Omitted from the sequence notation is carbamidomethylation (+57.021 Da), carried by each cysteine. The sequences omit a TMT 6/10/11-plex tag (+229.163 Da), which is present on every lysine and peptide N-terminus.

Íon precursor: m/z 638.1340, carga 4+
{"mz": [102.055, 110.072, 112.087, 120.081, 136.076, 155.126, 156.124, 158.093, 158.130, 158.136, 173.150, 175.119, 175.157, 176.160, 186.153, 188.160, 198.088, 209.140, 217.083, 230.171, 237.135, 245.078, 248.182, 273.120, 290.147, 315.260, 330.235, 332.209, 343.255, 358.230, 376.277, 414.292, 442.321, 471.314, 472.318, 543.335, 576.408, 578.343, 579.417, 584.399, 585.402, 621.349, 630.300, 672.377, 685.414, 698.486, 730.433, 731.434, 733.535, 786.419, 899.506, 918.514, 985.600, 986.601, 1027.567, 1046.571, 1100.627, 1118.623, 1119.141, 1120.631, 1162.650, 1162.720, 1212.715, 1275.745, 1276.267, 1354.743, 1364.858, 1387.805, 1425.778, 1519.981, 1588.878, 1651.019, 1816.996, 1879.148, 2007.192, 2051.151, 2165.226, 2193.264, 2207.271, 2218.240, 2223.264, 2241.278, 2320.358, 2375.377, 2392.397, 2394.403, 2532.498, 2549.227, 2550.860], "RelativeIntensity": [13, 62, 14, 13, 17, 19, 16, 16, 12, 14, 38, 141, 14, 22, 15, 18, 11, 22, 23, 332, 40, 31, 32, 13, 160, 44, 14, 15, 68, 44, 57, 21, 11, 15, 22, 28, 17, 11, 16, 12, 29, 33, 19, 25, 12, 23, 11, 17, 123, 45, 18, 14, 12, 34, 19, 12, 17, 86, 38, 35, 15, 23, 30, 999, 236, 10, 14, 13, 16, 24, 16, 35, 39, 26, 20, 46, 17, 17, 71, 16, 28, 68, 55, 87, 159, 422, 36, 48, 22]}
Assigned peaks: y(1) +K = 376.277, y(2) +K = 733.535, y(6) = 1162.720, y(7) +K = 1519.981, y(8) +M = 1651.019, y(11) +ENI = 2007.192, y(13) +AE = 2207.271, b(1) +I = 343.255, b(2) +A = 414.292, b(3) +E = 543.335, b(4) +E = 672.377, b(5) +N = 786.419, b(6) +I = 899.506, b(8) +MK = 1387.805, b(10) +SN = 1588.878, b(12) +ID = 1816.996, y(4)-H2O^2 = 472.318, a(1) = 315.260, E immonium = 102.055, intact tag = 230.171
Match: IAEENIMKSNIDKK
Est. probability: 0.90
Monoisotopic mass: 2548.5070 Da
Precursor error: -0.0 ppm
Share of listed intensity explained: 22%
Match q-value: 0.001
Observed mass: 2548.507 Da
Order not fixed by the main ion series: S9-N10, I11-D12

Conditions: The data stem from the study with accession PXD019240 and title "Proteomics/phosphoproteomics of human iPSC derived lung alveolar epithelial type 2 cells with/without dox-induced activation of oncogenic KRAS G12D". Organism: Homo sapiens. The digesting enzyme was trypsin. The data come from Q Exactive HF-X. Charge deconvolution was applied to those fragments whose charge was readable.